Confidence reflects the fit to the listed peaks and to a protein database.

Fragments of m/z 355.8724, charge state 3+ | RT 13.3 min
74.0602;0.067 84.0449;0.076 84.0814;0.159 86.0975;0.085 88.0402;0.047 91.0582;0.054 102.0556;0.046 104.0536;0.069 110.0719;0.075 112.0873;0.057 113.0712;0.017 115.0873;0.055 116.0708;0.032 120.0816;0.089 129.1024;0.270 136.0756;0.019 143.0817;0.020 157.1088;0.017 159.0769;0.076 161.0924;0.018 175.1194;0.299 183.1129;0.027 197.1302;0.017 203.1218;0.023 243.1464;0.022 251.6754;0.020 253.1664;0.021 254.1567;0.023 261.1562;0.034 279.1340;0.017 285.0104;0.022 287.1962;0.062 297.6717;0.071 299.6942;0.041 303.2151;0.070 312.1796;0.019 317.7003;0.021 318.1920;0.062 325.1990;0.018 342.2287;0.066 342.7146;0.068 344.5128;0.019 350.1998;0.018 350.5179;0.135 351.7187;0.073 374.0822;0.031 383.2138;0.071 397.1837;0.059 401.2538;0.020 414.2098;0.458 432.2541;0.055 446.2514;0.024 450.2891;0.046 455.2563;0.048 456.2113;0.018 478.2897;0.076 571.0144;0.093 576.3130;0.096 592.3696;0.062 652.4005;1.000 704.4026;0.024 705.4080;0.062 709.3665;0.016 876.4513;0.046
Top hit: RAADLRAHR
P(correct): 98%
Other candidates: nothing close
PTMs: none
Molecular formula: C43H76N20O12
Share of listed intensity explained: 51%
Bond coverage: 5 of 8
Protein match: Zinc finger protein 672 (ZNF672, Q499Z4)
Observed mass: 1064.595 Da
Residues the ladder does not order: A2-D4, L5-R6
Fragment matches:
175.1194	y1
312.1796	y2
383.2138	y3
652.4005	y5
455.2563	y8 2+
414.2098	b4
446.2514	b8 2+
157.1088	y1-H2O
318.1920	y5-NH3 2+
397.1837	b4-NH3
350.1998	prec-NH3 3+
115.0873	int. AA-CO
143.0817	int. AA
478.2897	int. LRAH
86.0975	L/I immonium
88.0402	D immonium
110.0719	H immonium
112.0873	R-NH3 immonium

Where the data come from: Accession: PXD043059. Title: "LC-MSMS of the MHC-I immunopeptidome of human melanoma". Taxonomy: Homo sapiens. Conditions of this sample: extract: MHC class I immunoprecipitated peptides. No digest: the peptides were measured without adding a protease. Recorded on orbitrap.